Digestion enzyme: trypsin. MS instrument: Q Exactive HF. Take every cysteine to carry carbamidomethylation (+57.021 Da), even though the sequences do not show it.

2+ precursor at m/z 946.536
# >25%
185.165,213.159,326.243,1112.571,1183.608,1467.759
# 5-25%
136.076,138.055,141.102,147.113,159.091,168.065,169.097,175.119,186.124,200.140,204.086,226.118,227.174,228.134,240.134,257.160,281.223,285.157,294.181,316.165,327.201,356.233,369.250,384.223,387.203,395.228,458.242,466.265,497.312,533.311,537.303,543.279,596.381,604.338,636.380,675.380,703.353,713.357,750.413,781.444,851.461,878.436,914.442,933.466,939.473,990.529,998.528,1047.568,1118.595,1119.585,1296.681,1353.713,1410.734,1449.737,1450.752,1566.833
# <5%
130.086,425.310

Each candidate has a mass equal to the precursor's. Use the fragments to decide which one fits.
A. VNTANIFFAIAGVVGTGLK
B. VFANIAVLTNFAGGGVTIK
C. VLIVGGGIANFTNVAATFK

Answer: C
Matches (b and y ions) = 1 for A, 1 for B and 18 for C.

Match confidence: confident
Explained peaks: y1+ +K at 147.113, y2+ +F at 294.181, y3+ +T at 395.228, y4+ +A at 466.265, y5+ +A at 537.303, y7+ +NV at 750.413, y8+ +T at 851.461, y9+ +F at 998.528, y10+ +N at 1112.571, y11+ +A at 1183.608, y13+ +GI at 1353.713, y14+ +G at 1410.734, y15+ +G at 1467.759, y16+ +V at 1566.833, b2+ +VL at 213.159, b3+ +I at 326.243, b4+ +V at 425.310, b7+ +GGG at 596.381, y1-NH3+ at 130.086, y15-H2O+ at 1449.737, a2+ at 185.165, int(LI) at 227.174, int(GGI) at 228.134, int(NVA) at 285.157, int(IVGG) at 327.201, y15-H2O+ iso1 at 1450.752